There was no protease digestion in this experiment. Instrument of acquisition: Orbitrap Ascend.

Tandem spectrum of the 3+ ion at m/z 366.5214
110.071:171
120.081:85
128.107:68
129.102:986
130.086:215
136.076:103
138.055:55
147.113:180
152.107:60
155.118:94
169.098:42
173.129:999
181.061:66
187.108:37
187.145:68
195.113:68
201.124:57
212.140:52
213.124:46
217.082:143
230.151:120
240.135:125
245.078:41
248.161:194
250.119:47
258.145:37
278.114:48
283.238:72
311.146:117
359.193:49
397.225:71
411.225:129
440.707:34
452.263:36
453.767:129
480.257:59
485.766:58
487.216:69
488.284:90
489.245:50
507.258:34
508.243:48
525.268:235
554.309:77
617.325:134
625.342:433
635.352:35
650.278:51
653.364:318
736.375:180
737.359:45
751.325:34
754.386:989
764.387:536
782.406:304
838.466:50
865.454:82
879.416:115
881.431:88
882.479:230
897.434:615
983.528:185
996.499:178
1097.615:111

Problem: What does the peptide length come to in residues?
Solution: 9 amino acid residues.

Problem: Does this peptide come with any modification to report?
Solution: No, there is none to report.

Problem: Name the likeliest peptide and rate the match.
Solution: TVDEKNYTK - 99%

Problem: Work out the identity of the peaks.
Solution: y1-H2O 129.102 | y1-NH3 130.086 | imm(Y) 136.076 | y1 147.113 | a2 173.129 | b2 201.124 | internal DE-CO 217.082 | y2-H2O 230.151 | internal EK-H2O 240.135 | internal DE 245.078 | y2 248.161 | internal NY-CO 250.119 | internal EK 258.145 | internal NY 278.114 | y3 411.225 | y7-NH3(2+) 440.707 | internal DEKN 487.216 | y4-H2O 507.258 | y4-NH3 508.243 | y4 525.268 | y5-H2O 635.352 | y5 653.364 | y6 782.406 | y7-H2O 879.416 | y7 897.434 | y8 996.499